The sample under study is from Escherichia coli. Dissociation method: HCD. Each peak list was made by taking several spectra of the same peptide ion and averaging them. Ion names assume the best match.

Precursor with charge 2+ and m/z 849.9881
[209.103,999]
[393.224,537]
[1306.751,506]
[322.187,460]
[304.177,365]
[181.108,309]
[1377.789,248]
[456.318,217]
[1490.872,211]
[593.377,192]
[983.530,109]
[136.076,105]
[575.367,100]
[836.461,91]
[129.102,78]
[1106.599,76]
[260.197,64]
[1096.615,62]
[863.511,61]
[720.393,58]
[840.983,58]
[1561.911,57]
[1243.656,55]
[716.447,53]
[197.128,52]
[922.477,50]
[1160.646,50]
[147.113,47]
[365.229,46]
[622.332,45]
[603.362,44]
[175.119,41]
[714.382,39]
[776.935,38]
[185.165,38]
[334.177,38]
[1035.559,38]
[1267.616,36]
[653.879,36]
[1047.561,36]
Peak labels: 147.113 = y1 +K, 260.197 = y2 +L, 456.318 = y4 +PV, 593.377 = y5 +H, 836.461 = y8 +GAD, 983.530 = y9 +F, 1096.615 = y10 +L, 1306.751 = y12 +PL, 653.879 = y12^2, 1377.789 = y13 +A, 1490.872 = y14 +I, 1561.911 = y15 +A, 209.103 = b2 +HA, 322.187 = b3 +I, 393.224 = b4 +A, 603.362 = b6 +PL, 716.447 = b7 +L, 863.511 = b8 +F, 1106.599 = b11 +GAD, 1243.656 = b12 +H, 622.332 = b12^2, 720.393 = b14^2 +PV, 776.935 = b15^2 +L, 129.102 = y1-H2O, 304.177 = b3-H2O, 181.108 = a2, 365.229 = a4, 575.367 = a6, 840.983 = parent-H2O^2, 197.128 = internal PV
Assignment: HAIAPLLFGADHPVLK (prob. 99%)
Mods: none; Molecular formula: C81H127N21O19; Theoretical neutral mass: 1697.9617 Da; Explained intensity: 92%; From protein: Aromatic-amino-acid aminotransferase (tyrB, P04693); Location: 77-92